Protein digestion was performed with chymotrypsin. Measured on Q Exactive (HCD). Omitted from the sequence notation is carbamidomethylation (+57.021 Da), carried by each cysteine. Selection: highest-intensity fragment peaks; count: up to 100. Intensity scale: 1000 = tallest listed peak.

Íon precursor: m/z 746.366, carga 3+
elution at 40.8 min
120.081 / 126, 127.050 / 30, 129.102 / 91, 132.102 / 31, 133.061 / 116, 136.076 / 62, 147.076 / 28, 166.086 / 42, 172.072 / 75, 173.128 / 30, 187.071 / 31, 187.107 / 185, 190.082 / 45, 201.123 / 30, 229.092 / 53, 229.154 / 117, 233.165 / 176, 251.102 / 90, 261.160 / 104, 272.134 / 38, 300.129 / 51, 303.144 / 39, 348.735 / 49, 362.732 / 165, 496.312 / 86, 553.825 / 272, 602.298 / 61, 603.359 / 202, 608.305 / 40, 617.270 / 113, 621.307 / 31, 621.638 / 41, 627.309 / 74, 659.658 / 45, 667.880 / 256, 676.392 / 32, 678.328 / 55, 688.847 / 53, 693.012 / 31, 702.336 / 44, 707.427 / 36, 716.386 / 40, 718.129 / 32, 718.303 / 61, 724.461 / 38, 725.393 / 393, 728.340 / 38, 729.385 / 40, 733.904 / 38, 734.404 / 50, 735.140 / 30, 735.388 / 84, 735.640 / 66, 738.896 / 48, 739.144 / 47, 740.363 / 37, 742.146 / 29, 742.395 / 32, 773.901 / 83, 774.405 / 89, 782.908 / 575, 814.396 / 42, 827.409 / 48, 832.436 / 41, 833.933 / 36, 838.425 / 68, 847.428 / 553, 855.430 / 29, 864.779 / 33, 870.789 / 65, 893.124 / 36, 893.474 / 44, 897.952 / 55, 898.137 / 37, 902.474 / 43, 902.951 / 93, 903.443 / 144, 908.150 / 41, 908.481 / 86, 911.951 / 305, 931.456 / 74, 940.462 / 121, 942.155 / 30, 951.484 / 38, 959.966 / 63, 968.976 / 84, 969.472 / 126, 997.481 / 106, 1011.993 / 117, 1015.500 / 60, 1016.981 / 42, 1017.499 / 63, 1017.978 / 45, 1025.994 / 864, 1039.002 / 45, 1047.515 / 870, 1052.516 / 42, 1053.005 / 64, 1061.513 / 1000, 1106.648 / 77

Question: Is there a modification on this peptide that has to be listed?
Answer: No, there is none to report.

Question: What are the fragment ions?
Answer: 187.107: y2 | 724.461: b6 | 362.732: b6++ | 496.312: b9++ | 1106.648: b10 | 553.825: b10++ | 603.359: b11++ | 667.880: b12++ | 725.393: b13++ | 782.908: b14++ | 847.428: b15++ | 911.951: b16++ | 940.462: b17++ | 968.976: b18++ | 997.481: b19++ | 1025.994: b20++ | 1061.513: b21++ | 707.427: b6-NH3 | 716.386: b13-H2O++ | 773.901: b14-H2O++ | 838.425: b15-H2O++ | 902.951: b16-H2O++ | 903.443: b16-NH3++ | 931.456: b17-H2O++ | 959.966: b18-H2O++ | 1016.981: b20-H2O++ | 1052.516: b21-H2O++ | 1053.005: b21-NH3++ | 740.363: precursor-H2O+++ | 172.072: int. GGG | 187.071: int. EG | 229.092: int. GGGG | 774.405: b14-H2O++ 13C | 969.472: b18++ 13C

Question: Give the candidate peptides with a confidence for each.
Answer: RQIRGIPGLDVEDDEEGGGGAP
Reliability: 99%
Alternative assignments: -

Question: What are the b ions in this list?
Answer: b6, b9, b10, b11, b12, b13, b14, b15, b16, b17, b18, b19, b20 and b21.

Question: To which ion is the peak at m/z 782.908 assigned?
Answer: It is b14++ at m/z 782.908: the first 14 residues (RQIRGIPGLDVEDD), charge 2+.